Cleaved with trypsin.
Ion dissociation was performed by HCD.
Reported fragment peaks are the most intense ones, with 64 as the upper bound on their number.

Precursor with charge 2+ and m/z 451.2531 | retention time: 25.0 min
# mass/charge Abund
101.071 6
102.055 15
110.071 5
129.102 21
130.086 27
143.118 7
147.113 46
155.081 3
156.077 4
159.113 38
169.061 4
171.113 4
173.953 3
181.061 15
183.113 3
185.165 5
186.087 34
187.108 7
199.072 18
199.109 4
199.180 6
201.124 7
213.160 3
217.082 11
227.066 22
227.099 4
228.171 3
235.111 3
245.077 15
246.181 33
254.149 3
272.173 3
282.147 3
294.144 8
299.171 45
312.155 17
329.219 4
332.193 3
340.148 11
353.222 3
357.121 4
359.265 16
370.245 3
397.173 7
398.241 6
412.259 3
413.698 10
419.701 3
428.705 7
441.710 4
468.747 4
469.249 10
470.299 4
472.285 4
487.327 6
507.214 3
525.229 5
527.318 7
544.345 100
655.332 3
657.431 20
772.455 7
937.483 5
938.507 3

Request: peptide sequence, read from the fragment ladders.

The neutral mass calculated from the precursor m/z 451.2531 and charge 2+ is 900.492 Da.

y series read C-terminus first; origin at water plus a proton (19.018):
y1 147.113: +128.095 = K
y2 246.181: +99.068 = V
y3 359.265: +113.084 = L/I
y4 487.327: +128.062 = Q
y5 544.345: +57.018 = G
y6 657.431: +113.086 = L/I
y7 772.455: +115.024 = D
From the final y ion to the full peptide (MH+): 129.04 = E

The matched peptide reads EDIGQIVK and has a calculated mass of 900.492 Da. The mass differences alone cannot distinguish L from I.

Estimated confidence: high, 99%
Assignments: {"147.11": "y1+ +K", "246.18": "y2+ +V", "359.27": "y3+ +I", "487.33": "y4+ +Q", "544.35": "y5+ +G", "657.43": "y6+ +I", "329.22": "y6++", "772.46": "y7+ +D", "245.08": "b2+ +ED", "129.10": "y1-H2O+", "130.09": "y1-NH3+", "228.17": "y2-H2O+", "470.30": "y4-NH3+", "527.32": "y5-NH3+", "227.07": "b2-H2O+", "340.15": "b3-H2O+", "397.17": "b4-H2O+", "525.23": "b5-H2O+", "102.06": "a1+", "217.08": "a2+", "143.12": "int IG-CO", "171.11": "int IG", "185.17": "int IV-CO", "186.09": "int GQ", "213.16": "int IV", "299.17": "int IGQ", "398.24": "int GQIV", "101.07": "imm(Q)"}